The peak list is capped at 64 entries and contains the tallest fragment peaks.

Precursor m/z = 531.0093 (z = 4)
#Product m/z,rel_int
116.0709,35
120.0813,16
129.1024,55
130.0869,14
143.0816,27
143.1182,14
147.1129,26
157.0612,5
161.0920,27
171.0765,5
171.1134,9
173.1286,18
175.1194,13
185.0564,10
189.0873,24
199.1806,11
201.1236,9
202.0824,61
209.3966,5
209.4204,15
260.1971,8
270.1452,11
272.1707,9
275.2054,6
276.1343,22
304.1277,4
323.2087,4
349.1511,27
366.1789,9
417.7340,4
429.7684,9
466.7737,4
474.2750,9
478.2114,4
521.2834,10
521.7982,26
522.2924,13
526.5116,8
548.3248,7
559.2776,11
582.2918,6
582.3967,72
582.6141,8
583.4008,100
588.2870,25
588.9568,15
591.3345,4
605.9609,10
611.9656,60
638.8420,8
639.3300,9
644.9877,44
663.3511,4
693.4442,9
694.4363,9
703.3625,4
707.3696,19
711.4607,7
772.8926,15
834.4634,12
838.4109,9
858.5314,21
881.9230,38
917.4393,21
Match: STVASMMHRQETVDC[Carbamidomethyl]LKK (prob. 99%)
PTMs: carbamidomethylation on C15 | Chemical formula: C86H149N27O29S3 | Share of listed intensity explained: 39% | Neutral mass: 2120.008 Da
Ion assignments: 611.9656 -> y15+++, 129.1024 -> y1-H2O, 644.9877 -> y16+++, 881.9230 -> y14++, 161.0920 -> a2, 147.1129 -> y1, 588.2870 -> y14+++, 189.0873 -> b2, 917.4393 -> y15++, 707.3696 -> y11++, 772.8926 -> y12++, 130.0869 -> y1-NH3, 270.1452 -> b3-H2O, 559.2776 -> y13+++, 838.4109 -> y13++, 526.5116 -> p-H2O++++, 638.8420 -> y10++, 548.3248 -> y4, 275.2054 -> y2, 171.0765 -> b2-H2O, 663.3511 -> y5

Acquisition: This sample is of Homo sapiens origin. Sample conditions: material: cultured breast cancer cells. Proteins were cut into peptides with trypsin. The spectra were recorded with HCD fragmentation.